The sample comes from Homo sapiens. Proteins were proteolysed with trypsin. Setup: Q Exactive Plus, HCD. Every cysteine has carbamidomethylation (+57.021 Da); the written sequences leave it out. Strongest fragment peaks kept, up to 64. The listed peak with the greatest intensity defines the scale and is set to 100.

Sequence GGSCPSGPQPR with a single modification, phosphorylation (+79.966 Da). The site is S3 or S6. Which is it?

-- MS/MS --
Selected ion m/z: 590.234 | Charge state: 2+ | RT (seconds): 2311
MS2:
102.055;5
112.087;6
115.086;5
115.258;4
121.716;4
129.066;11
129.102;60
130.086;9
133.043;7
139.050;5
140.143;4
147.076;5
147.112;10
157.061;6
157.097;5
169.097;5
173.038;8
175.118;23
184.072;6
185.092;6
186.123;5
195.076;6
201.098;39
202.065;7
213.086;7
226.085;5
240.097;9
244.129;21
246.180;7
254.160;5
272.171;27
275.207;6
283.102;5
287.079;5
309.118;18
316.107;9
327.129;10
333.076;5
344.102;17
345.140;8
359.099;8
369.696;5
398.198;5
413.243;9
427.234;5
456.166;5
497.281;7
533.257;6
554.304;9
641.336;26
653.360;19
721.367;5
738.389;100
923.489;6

Modified at S3: GGS[Phospho]CPSGPQPR. Modification at S3 explains y7++ at 369.696, y6 at 641.336 and y7 at 738.389; modification at S6 does not.

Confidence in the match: 0.99
Assigned peaks:
- y1, 175.118
- y2, 272.171
- y4, 497.281
- y5, 554.304
- y6, 641.336
- y7, 738.389
- y7++, 369.696
- y2-H2O, 254.160
- y7-NH3, 721.367
- b3-H3PO4, 184.072
- b4-H3PO4, 344.102
- imm. R-NH3, 112.087
- imm. C(cam), 133.043